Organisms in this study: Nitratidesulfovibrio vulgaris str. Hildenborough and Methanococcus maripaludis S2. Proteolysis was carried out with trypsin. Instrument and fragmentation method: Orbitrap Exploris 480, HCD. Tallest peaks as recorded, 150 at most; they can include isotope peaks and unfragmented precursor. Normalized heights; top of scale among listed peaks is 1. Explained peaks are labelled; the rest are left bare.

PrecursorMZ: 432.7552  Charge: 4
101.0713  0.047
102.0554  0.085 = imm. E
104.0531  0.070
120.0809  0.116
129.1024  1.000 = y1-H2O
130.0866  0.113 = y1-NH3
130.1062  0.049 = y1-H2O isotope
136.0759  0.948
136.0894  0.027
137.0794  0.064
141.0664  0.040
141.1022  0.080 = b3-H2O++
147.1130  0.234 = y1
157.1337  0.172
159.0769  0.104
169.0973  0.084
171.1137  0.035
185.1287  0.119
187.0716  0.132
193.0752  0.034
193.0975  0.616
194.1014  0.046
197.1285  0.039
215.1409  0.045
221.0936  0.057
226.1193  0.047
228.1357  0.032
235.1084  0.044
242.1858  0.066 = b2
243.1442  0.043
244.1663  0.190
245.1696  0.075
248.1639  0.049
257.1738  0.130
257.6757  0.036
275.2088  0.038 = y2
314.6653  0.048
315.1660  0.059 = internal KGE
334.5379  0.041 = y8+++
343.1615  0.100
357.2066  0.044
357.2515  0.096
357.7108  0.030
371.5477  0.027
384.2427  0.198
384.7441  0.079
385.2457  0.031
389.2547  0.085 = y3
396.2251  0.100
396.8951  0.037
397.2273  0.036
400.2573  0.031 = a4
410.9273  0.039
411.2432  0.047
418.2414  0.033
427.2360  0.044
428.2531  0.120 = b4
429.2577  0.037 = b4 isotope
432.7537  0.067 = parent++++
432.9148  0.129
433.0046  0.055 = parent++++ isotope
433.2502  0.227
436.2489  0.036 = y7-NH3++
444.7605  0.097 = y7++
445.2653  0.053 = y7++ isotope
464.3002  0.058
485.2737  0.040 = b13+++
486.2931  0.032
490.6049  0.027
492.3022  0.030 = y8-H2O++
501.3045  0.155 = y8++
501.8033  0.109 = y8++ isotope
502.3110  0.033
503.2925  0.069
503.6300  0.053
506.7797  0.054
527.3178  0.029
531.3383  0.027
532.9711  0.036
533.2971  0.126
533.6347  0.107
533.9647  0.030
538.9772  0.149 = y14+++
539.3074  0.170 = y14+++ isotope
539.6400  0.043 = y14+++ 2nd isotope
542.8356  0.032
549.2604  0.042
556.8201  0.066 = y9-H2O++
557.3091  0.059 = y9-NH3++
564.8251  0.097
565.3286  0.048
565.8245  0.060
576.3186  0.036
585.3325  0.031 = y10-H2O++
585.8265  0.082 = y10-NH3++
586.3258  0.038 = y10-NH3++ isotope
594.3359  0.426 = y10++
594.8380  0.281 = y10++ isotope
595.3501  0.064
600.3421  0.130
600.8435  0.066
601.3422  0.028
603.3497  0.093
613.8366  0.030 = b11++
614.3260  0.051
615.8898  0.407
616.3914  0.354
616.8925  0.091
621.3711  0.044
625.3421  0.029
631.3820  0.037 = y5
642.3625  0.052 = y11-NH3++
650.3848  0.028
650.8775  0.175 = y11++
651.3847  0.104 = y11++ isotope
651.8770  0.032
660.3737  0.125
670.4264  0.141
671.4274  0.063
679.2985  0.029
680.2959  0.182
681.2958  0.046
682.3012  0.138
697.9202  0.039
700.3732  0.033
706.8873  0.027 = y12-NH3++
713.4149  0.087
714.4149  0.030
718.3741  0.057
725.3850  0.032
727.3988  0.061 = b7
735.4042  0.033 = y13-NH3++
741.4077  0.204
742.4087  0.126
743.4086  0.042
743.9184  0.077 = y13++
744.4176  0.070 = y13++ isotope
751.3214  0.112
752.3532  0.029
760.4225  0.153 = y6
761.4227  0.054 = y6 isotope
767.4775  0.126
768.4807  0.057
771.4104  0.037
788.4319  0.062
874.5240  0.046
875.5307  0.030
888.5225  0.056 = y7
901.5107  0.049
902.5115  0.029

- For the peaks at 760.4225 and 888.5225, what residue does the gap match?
  Between the peaks lies a gap of 128.1000, matching lysine (K), for which the residue mass is 128.0950.

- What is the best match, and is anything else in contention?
  IKGEIGELKEEINKK
Estimated confidence: confident, 99%
Not ruled out: none in contention

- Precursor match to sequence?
  Compared with the calculated m/z (432.7530), the error amounts to +5.1 ppm.